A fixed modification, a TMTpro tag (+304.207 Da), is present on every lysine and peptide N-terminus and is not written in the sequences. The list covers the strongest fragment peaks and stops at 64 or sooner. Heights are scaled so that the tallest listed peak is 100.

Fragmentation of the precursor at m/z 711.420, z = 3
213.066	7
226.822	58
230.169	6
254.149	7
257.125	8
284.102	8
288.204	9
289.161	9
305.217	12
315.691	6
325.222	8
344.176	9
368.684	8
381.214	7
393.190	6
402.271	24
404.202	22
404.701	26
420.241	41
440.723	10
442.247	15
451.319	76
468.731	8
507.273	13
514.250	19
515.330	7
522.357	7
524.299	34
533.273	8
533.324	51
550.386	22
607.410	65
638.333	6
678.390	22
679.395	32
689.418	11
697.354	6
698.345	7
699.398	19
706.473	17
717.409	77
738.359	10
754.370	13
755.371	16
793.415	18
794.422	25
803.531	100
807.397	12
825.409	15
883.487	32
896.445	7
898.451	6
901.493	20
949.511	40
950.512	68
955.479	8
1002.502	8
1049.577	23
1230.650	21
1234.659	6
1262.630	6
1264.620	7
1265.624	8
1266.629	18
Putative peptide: DIPSPSITDVPVGVK
Certainty: 99%
Modified residues: only the fixed ones
Calculated mass: 2131.2386 Da
Backbone bonds with an ion: 10 of 14
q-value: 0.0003
Peak labels: 254.15 is int PVG; 402.27 is y5++; 420.24 is b1; 451.32 is y1; 514.25 is int PSITD; 533.32 is b2; 550.39 is y2; 607.41 is y3; 689.42 is a4; 699.40 is b4-H2O; 706.47 is y4; 717.41 is b4; 803.53 is y5; 883.49 is b6-H2O; 901.49 is b6; 1230.65 is b9

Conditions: Peptides were produced with trypsin as the protease. Analysis was carried out on Orbitrap Fusion Lumos.